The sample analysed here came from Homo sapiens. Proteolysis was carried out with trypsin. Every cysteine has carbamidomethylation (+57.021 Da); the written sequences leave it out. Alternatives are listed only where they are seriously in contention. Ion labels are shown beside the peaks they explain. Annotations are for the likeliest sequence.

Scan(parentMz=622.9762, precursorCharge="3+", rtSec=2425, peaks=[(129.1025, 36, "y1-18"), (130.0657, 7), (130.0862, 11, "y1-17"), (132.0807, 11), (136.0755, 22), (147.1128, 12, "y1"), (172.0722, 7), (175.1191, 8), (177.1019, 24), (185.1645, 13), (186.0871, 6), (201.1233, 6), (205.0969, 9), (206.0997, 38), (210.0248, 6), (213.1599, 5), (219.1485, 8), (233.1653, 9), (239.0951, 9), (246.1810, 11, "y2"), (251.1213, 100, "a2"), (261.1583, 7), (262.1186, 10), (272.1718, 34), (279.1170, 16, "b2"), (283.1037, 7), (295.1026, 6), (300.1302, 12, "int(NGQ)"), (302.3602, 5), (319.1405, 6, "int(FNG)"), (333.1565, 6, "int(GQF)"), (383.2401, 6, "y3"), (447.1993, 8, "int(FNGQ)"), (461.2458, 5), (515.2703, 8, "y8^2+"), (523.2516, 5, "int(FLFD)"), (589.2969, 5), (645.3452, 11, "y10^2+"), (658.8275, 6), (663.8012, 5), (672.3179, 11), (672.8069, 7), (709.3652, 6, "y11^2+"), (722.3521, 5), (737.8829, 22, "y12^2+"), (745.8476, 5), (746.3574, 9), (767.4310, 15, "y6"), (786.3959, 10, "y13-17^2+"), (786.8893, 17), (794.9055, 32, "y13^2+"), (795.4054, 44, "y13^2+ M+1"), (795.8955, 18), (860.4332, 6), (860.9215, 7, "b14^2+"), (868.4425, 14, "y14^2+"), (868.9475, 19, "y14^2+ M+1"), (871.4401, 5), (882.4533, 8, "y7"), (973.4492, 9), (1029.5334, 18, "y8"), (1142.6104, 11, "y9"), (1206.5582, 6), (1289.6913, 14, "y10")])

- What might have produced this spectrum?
  1. MFNGQFLFDRPMHVK	0.99

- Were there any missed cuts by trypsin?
  No site was missed.

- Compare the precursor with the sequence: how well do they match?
  The calculated m/z equals 622.9762; accordingly, the error equals -0.1 ppm.

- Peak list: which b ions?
  b2 and b14.